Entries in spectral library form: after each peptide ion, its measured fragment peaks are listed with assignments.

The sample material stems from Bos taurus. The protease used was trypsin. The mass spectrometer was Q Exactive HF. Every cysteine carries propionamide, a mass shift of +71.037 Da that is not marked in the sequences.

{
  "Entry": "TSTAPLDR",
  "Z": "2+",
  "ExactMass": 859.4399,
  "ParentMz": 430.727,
  "peaks": [[60.0449,17,"imm S"],[70.0658,67,"imm P"],[72.0814,67],[74.0605,556,"a1"],[74.7051,20],[84.0448,121],[84.0810,30],[86.0967,95,"imm L/I"],[98.0598,37],[98.9845,67],[99.0553,22],[101.0713,24],[110.0708,22],[115.0867,17],[116.0711,78],[127.0867,62],[129.1017,43],[143.0815,171],[143.1181,29],[145.0603,47],[145.0975,80,"int TA-CO"],[147.1122,37],[155.0817,146,"int TA-H2O"],[161.0920,508,"a2"],[171.0764,136,"b2-H2O"],[171.1122,62],[173.0917,91,"int TA"],[175.1188,304,"y1"],[189.0867,412,"b2"],[196.1075,34],[200.1013,20],[208.9540,28],[212.9636,39],[224.1030,33],[228.0974,29],[242.1133,29],[250.6449,623,"y4^2"],[254.1136,114],[260.1985,17],[272.1242,235,"b3-H2O"],[281.1249,30],[286.1622,31,"y5^2"],[290.1366,32,"b3"],[297.1558,44],[325.1504,41],[326.1715,23,"int PLD"],[327.6823,203,"y6-H2O^2"],[343.1623,77,"b4-H2O"],[361.1726,17,"b4"],[362.1925,142],[382.1880,22],[390.7007,23],[391.1958,21],[399.7082,46],[403.2281,48,"y3"],[412.7172,37],[483.2570,43,"y4-NH3"],[500.2822,999,"y4"],[571.3188,307,"b6"],[591.2780,38],[672.2377,21],[672.3677,416,"y6"],[723.3792,23],[759.3954,47,"y7"]]
}
Estimated confidence: confident

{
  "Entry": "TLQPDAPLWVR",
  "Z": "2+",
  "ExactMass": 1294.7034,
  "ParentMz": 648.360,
  "peaks": [[101.0712,836,"imm Q"],[120.0808,186],[129.1023,77],[136.0765,82],[141.9486,47],[170.4003,53],[175.1186,174,"y1"],[185.1646,120],[187.1440,664,"a2"],[200.1401,118],[201.1234,67],[213.1593,68],[215.1383,395,"b2"],[228.1342,77],[248.1586,55],[260.1968,53],[270.1419,57],[274.1858,68,"y2"],[303.5903,55],[324.1183,150],[343.1966,93,"b3"],[388.2463,56],[460.2679,91,"y3"],[477.2648,96,"y8^2"],[532.2910,413,"y9-H2O^2"],[608.5215,51],[670.4038,325,"y5"],[741.4374,432,"y6"],[821.4177,62],[827.4600,55],[856.4695,98,"y7"],[953.5189,999,"y8"],[1064.5466,68,"y9-NH3"],[1081.5940,70,"y9"],[1300.7627,65]]
}
Estimated confidence: confident

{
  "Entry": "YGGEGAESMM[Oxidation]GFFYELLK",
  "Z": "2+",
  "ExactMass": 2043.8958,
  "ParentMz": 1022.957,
  "peaks": [[147.1131,498,"y1"],[168.0649,114],[175.1193,189],[187.0715,482,"int GE"],[201.0867,156,"int AE"],[204.0873,184],[213.0874,105],[221.0927,432,"b2"],[233.0912,133],[244.0921,667,"int GGE"],[258.1094,178,"int EGA"],[260.1968,573,"y2"],[272.1724,360],[278.1140,544,"b3"],[293.1130,286,"int YE"],[301.1146,295,"int GGEG"],[303.5693,112],[326.1435,105],[327.1284,105],[344.1182,154],[354.1400,306],[362.1322,157],[372.1497,240],[373.2818,416,"y3"],[379.1616,306,"a4"],[406.1953,144,"int YEL"],[407.1540,314,"b4"],[419.1582,199,"int AESM"],[433.1708,135],[440.1790,103,"int FYE"],[460.1817,132],[483.1805,127],[489.2082,178],[490.1950,282],[501.1929,106],[502.3238,575,"y4"],[507.2206,184,"a6"],[517.2033,292,"b6-H2O"],[535.2139,208,"b6"],[619.2371,100],[646.2453,225,"b7-H2O"],[664.2525,146,"b7"],[665.3881,493,"y5"],[666.3804,126],[733.2757,105,"b8-H2O"],[812.4558,548,"y6"],[959.5256,132,"y7"],[1016.5429,999,"y8"],[1099.5780,428,"y9-CH4SO"],[1163.5818,471,"y9"],[1230.6141,278],[1294.6240,331,"y10"],[1317.6584,533,"y11-CH4SO"],[1381.6516,792,"y11"],[1446.7052,419,"y12-CH4SO"],[1492.6759,115,"y12-H2O"],[1510.7080,381,"y12"],[1511.6986,457,"y12 13C"],[1517.7163,100],[1518.7557,103],[1574.7443,257],[1581.7444,134,"y13"],[1638.7579,253,"y14"],[1639.7507,299,"y14 13C"]]
}
Estimated confidence: confident

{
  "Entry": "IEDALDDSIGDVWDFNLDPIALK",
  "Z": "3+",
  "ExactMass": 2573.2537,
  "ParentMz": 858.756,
  "peaks": [[185.1648,186],[185.2102,124],[211.1440,110,"int PI"],[212.9656,445],[213.1596,231],[214.1187,116],[215.1382,153,"a2"],[228.1323,124],[245.0762,138,"int ED"],[260.1979,141,"y2"],[282.1805,149,"int PIA"],[285.0851,219],[302.1116,214],[318.3030,115],[331.2354,136,"y3"],[358.1596,221,"b3"],[405.6584,115],[426.6212,128],[430.1939,136],[516.1749,263],[541.3695,999,"y5"],[542.2870,170,"b5"],[544.2244,142],[656.4030,294,"y6"],[769.4849,402,"y7"],[841.3596,170,"b8-H2O"],[883.5303,278,"y8"],[972.4546,141,"b9"],[1009.5693,207],[1030.5903,276,"y9"],[1145.5968,361],[1331.6936,219,"y11"],[1346.6051,130],[1547.1566,145],[1965.4425,142]]
}
Estimated confidence: confident